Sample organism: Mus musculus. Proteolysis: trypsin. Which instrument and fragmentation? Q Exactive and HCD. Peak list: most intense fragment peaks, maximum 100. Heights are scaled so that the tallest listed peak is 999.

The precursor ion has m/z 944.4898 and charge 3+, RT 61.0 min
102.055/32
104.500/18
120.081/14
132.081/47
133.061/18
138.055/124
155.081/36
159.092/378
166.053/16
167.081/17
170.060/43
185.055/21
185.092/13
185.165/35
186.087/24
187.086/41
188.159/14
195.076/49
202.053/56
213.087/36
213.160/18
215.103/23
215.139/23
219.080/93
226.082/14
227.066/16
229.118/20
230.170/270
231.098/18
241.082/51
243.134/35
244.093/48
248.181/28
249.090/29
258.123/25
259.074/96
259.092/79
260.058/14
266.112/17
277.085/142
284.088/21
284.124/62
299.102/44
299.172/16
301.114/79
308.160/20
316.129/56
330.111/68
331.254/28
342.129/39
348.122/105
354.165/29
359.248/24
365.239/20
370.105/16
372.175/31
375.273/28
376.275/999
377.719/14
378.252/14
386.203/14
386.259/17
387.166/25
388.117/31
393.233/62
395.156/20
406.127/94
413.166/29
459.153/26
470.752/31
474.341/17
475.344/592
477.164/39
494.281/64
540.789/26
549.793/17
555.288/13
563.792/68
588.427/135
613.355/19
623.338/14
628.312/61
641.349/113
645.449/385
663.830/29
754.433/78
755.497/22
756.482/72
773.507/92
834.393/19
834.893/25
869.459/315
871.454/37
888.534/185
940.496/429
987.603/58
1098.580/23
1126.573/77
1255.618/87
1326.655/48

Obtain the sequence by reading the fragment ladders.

Precursor (3+) at m/z 944.4898: neutral mass 2830.448 Da.

y ions, from the C-terminus, starting at water plus a proton (19.018):
y1 376.275: +357.257 = K(+229.16)
y2 475.344: +99.069 = V
y3 588.427: +113.083 = L/I
y4 645.449: +57.022 = G
y5 773.507: +128.058 = Q
y6 888.534: +115.027 = D
y7 987.603: +99.069 = V
Delta mass, final y ion to intact peptide (MH+): 1843.85 = a stretch of undetermined residues

Here is the b series, read from the N-terminus and starting from a proton (1.007):
b1 393.233: +392.226 = Y with the terminal +229.16
b2 494.281: +101.048 = T
b3 641.349: +147.068 = F
b4 754.433: +113.084 = L/I
b5 869.459: +115.026 = D
b6 940.496: +71.037 = A
b7 1126.573: +186.077 = W
b8 1255.618: +129.045 = E
b9 1326.655: +71.037 = A

Joining the ladders at b 1326.655 and y 987.603: 518.20 = a stretch of undetermined residues

These singly charged ions give only part of the sequence: (+229.16)-YTFLDAWEA[518.20]VDQGLVK(+229.16). Leu and Ile weigh the same, so both are written L.

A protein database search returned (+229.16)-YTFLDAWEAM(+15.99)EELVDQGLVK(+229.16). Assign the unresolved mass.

The gap of 518.20 is M(+15.99)EEL, calculated 518.205.
The peptide's calculated mass is 2830.450 Da.

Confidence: near certain, 99%
Ions assigned: imm E 102.055, imm F 120.081, imm W 159.092, int(LV-CO) 185.165, int(QG) 186.087, int(LV) 213.160, int(VD) 215.103, int(EL-CO) 215.139, int(AM(+15.99)) 219.080, int(LD) 229.118, tag ion 230.170, int(EE-CO) 231.098, int(EE-H2O) 241.082, int(EL) 243.134, int(DQ) 244.093, int(M(+15.99)E-CO) 249.090, int(AW) 258.123, int(M(+15.99)E-H2O) 259.074, int(EE) 259.092, int(M(+15.99)E) 277.085, int(QGL) 299.172, int(DQG) 301.114, int(WE) 316.129, int(EAM(+15.99)-H2O) 330.111, int(EAM(+15.99)) 348.122, int(EEL-H2O) 354.165, y1-NH3 359.248, a1 365.239, int(EEL) 372.175, y1 376.275, int(AWE) 387.166, int(M(+15.99)EE-H2O) 388.117, b1 393.233, int(M(+15.99)EE) 406.127, y2 475.344, int(EAM(+15.99)E) 477.164, b2 494.281, y3 588.427, a3 613.355, b3-H2O 623.338, b3 641.349, y4 645.449, b4 754.433, y5-NH3 756.482, y5 773.507, b5 869.459, y6 888.534, b6 940.496, y7 987.603, a7 1098.580, b7 1126.573, b8 1255.618, b9 1326.655